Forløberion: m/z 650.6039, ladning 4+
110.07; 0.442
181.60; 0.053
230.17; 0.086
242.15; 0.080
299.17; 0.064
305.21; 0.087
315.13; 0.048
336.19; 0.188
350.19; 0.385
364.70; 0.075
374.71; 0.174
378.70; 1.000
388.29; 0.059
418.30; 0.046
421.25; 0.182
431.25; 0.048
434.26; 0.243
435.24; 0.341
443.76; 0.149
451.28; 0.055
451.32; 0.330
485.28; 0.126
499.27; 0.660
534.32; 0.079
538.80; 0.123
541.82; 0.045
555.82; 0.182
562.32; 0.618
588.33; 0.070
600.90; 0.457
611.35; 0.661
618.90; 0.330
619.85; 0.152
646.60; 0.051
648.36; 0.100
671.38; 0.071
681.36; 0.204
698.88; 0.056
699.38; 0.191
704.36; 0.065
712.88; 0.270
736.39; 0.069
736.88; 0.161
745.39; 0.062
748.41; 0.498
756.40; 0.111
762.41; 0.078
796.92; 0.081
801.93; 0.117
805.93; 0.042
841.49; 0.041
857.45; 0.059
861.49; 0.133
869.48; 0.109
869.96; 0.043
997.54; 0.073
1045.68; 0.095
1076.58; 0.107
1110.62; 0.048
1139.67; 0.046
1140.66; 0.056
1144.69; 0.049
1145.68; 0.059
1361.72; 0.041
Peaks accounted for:
y1 +K[TMTpro]: 451.32
y2 +C[Carbamidomethyl]: 611.35
y3 +H: 748.41
y3^2+: 374.71
y4 +L: 861.49
y4^2+: 431.25
y6 +SQ: 1076.58
y6^2+: 538.80
y7^2+ +V: 588.33
y9 +GE: 1361.72
y9^2+: 681.36
y10^2+ +Q: 745.39
y11^2+ +L: 801.93
b1 +[TMTpro]-E: 434.26
b2 +Q: 562.32
b3 +H: 699.38
b3^2+: 350.19
b4 +G: 756.40
b4^2+: 378.70
b5 +L: 869.48
b5^2+: 435.24
b6 +Q: 997.54
b6^2+: 499.27
b7 +L: 1110.62
b7^2+: 555.82
b8^2+ +Q: 619.85
b9^2+ +G: 648.36
b10^2+ +E: 712.88
b11^2+ +V: 762.41
b12^2+ +S: 805.93
b13^2+ +Q: 869.96
y10-18^2+: 736.39
y10-17^2+: 736.88
y12-17^2+: 857.45
b10-17^2+: 704.36
b12-18^2+: 796.92
a2: 534.32
a3: 671.38
a5: 841.49
LQ internal: 242.15
GLQ internal: 299.17
QGE internal: 315.13
imm(H): 110.07
intact tag: 305.21
Match: [TMTpro]-EQHGLQLQGEVSQLHC[Carbamidomethyl]K[TMTpro] (very strong)
Mods: a TMTpro tag on the N-terminus, carbamidomethylation on C16 and a TMTpro tag on K17 | Elemental formula: C99[13C]14H185N29[15N]4O34S | Calculated monoisotopic mass: 2598.3834 Da | Backbone bonds with an ion: 16 of 16 | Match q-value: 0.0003 | Species: Mus musculus

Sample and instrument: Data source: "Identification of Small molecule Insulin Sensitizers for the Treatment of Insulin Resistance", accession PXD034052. The biological source of the sample is Mus musculus. The sample: multiplex: pooled TMTpro-16plex channels of mixed experimental conditions. Digestion protease: trypsin. The instrument in this experiment was Orbitrap Eclipse; ions were fragmented by HCD.